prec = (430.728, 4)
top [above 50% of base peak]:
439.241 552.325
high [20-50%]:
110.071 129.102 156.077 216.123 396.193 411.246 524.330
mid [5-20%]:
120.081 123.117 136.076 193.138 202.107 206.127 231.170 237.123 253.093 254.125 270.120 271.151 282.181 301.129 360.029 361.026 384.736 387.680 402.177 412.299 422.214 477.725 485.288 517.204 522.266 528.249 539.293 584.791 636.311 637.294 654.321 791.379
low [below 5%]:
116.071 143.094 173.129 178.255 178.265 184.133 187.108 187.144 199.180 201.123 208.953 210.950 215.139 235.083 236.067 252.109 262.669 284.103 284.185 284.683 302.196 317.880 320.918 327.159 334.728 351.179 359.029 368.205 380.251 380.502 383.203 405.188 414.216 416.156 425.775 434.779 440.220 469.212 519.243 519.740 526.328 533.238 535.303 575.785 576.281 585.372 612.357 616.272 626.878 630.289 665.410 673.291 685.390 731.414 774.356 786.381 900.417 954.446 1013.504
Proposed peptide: NRPAILTYHDVGLNH [99%]
Modifications: none
Elemental formula: C76H118N24O22
Theoretical neutral mass: 1718.8853 Da
Share of listed intensity explained: 65%
Bonds covered: 13 of 14
Organism: Homo sapiens
Stretches of unproven order: N1-R2
Peak labels:
- y1, 156.077
- y2, 270.120
- y3, 383.203
- y4, 440.220
- y5, 539.293
- y6, 654.321
- y7, 791.379
- y7++, 396.193
- y8, 954.446
- y8++, 477.725
- y9++, 528.249
- y10++, 584.791
- b2, 271.151
- b3, 368.205
- b4, 439.241
- b5, 552.325
- b6, 665.410
- y2-H2O, 252.109
- y2-NH3, 253.093
- y5-NH3, 522.266
- y6-H2O, 636.311
- y6-NH3, 637.294
- y7-NH3, 774.356
- y7-NH3++, 387.680
- y8-NH3++, 469.212
- y9-H2O++, 519.243
- y9-NH3++, 519.740
- y10-H2O++, 575.785
- y10-NH3++, 576.281
- b2-NH3, 254.125
- b3-NH3, 351.179
- b4-NH3, 422.214
- b5-NH3, 535.303
- a4, 411.246
- a5, 524.330
- LT-CO internal, 187.144
- LT internal, 215.139
- PAI internal, 282.181
- YH internal, 301.129
- TYH internal, 402.177
- YHD internal, 416.156
- TYHD internal, 517.204
- immonium H, 110.071
- immonium Y, 136.076

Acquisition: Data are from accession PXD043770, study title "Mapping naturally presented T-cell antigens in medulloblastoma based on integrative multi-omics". Organism: Homo sapiens. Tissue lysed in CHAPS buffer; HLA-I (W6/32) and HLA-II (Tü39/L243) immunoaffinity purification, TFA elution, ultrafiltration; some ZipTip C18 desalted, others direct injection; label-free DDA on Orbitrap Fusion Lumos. Conditions of this sample: material: brain tumor tissue; clinical group: medulloblastoma; extract: HLA class II immunoprecipitation (Tü39 and L243). Which protease was used? None; the peptides were measured undigested. Instrument: Orbitrap Fusion Lumos (fragmentation by HCD).